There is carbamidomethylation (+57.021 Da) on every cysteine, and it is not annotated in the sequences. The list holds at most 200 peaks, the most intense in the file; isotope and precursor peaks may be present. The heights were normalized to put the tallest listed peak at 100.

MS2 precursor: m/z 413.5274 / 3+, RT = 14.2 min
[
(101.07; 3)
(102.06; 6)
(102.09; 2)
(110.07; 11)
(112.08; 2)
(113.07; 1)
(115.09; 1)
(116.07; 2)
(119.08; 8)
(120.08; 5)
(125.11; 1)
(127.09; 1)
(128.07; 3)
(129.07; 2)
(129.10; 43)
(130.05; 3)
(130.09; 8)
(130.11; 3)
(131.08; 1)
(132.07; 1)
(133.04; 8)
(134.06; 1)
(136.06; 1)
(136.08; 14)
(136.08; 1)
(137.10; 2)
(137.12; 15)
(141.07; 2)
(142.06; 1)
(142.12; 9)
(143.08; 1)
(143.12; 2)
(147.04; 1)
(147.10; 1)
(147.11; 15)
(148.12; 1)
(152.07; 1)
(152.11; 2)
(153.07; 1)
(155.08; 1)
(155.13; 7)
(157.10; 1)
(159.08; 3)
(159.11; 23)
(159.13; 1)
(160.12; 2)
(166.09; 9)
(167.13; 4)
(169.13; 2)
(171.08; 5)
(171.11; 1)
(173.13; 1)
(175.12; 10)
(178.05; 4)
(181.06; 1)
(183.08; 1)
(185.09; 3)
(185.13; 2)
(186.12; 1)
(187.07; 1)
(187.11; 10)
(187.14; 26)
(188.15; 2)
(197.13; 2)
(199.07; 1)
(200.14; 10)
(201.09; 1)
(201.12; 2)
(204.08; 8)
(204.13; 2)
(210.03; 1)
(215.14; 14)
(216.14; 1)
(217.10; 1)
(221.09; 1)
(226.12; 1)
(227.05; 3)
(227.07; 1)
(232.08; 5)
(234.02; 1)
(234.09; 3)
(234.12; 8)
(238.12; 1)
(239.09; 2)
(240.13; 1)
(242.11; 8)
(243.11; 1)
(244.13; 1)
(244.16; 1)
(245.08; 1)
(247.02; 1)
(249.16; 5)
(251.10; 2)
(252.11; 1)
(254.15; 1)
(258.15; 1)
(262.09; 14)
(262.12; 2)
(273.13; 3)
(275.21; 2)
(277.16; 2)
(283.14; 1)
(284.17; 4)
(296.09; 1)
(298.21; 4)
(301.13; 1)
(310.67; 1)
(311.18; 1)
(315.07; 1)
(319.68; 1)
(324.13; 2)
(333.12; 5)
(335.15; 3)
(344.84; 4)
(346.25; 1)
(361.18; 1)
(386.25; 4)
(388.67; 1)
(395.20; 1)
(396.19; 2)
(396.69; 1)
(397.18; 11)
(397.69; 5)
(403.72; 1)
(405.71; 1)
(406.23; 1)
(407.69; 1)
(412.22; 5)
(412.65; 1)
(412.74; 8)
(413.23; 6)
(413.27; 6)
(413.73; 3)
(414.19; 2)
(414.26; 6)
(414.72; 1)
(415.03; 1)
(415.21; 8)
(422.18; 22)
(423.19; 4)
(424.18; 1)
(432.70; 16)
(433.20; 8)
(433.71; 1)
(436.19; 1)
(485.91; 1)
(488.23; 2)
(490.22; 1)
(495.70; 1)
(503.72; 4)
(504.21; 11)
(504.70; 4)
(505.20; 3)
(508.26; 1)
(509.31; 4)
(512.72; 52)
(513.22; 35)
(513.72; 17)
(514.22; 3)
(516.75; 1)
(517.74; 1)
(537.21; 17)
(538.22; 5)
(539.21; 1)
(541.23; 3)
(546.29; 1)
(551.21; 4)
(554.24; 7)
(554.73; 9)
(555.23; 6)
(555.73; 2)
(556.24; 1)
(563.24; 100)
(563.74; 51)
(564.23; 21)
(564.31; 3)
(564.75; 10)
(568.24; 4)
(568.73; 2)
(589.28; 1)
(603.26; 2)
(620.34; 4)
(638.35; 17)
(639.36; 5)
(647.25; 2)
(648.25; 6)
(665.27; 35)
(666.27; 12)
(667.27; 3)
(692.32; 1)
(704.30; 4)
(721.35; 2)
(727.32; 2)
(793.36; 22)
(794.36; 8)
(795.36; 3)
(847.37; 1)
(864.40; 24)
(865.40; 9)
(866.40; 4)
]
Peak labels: 175.12 = y(1); 335.15 = y(2); 422.18 = y(3); 537.21 = y(4); 665.27 = y(5); 793.36 = y(6); 397.18 = y(6)^2; 864.40 = y(7); 432.70 = y(7)^2; 512.72 = y(8)^2; 563.24 = y(9)^2; 215.14 = b(2); 647.25 = y(5)-H2O; 648.25 = y(5)-NH3; 324.13 = y(5)-H2O^2; 388.67 = y(6)-NH3^2; 847.37 = y(7)-NH3; 503.72 = y(8)-H2O^2; 504.21 = y(8)-NH3^2; 554.24 = y(9)-H2O^2; 554.73 = y(9)-NH3^2; 197.13 = b(2)-H2O; 187.14 = a(2); 200.14 = int AK; 204.08 = int CA-CO; 232.08 = int CA; 234.09 = int TC-CO; 262.09 = int TC; 333.12 = int TCA; 488.23 = int CAKQ; 101.07 = Imm-Q; 133.04 = Imm-C(cam); 188.15 = a(2) 13C; 216.14 = b(2) 13C; 397.69 = y(6)^2 13C; 423.19 = y(3) 13C; 424.18 = y(3) 13C2; 433.20 = y(7)^2 13C; 433.71 = y(7)^2 13C2; 513.22 = y(8)^2 13C; 513.72 = y(8)^2 13C2; 514.22 = y(8)^2 13C3; 538.22 = y(4) 13C; 563.74 = y(9)^2 13C; 666.27 = y(5) 13C; 667.27 = y(5) 13C2; 794.36 = y(6) 13C; 795.36 = y(6) 13C2; 865.40 = y(7) 13C; 866.40 = y(7) 13C2
Peptide matches: {"ITCAKQDSCR": 0.99}
Modified residues: only the fixed ones | Molecular formula: C47H83N17O18S2 | Calculated mass: 1237.5543 Da | Backbone bonds with an ion: 9 of 9 | Protein: Phospholipase A2, membrane associated (PLA2G2A, P14555) | Organism: Homo sapiens | Residues the ladder does not order: none

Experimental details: Taxon: Homo sapiens. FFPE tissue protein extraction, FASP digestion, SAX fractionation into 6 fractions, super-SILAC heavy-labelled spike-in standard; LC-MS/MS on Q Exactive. The sample: material: prostate tissue, FFPE radical prostatectomy; extract: whole cell protein extract, FASP digest; method: super-SILAC spike-in, SAX fractionation, Q Exactive. Peptides were generated by digestion with trypsin. Fragmentation was done with HCD.